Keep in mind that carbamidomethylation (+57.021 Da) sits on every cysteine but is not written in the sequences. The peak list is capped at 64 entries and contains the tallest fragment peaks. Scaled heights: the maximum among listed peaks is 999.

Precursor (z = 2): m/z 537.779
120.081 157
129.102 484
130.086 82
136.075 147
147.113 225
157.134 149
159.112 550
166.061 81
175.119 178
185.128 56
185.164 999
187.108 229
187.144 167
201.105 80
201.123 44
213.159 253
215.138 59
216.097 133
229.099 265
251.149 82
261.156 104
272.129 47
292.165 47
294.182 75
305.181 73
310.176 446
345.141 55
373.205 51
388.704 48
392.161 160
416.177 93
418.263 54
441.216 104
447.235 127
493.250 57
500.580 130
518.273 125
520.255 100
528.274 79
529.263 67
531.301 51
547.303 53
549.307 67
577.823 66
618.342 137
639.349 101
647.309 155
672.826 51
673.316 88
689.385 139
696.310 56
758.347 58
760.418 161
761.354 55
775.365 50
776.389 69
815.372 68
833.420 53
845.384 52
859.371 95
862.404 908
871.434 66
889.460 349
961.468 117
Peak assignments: {"147.113": "y1", "261.156": "y2", "447.235": "y3", "518.273": "y4", "647.309": "y5", "775.365": "y6", "862.404": "y7", "961.468": "y8", "213.159": "b2", "129.102": "y1-18", "130.086": "y1-17", "758.347": "y6-17", "845.384": "y7-17", "185.164": "a2", "529.263": "p-17^2", "345.141": "internal SQE", "416.177": "internal SQEA"}
Interpretation: LVSQEAWNK 99%
Molecular formula: C48H75N13O15 | Calculated mass: 1073.5506 Da
Probably co-isolated: SVEAAAELSAK (2+, m/z 538.29): b2 187.108, y3 305.181, y4 418.263, y6 618.342, y7 689.385, y8 760.418, y9 889.460

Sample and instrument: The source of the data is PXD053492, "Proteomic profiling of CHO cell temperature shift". The origin of the sample is Cricetulus griseus. Conditions of this sample: strain: CHO-K1 (monoclonal antibody producing); material: cells; medium: SFM-II; treatment: 37 °C (no shift). Proteins were proteolysed with trypsin. Instrument: Orbitrap Eclipse; fragmentation: HCD.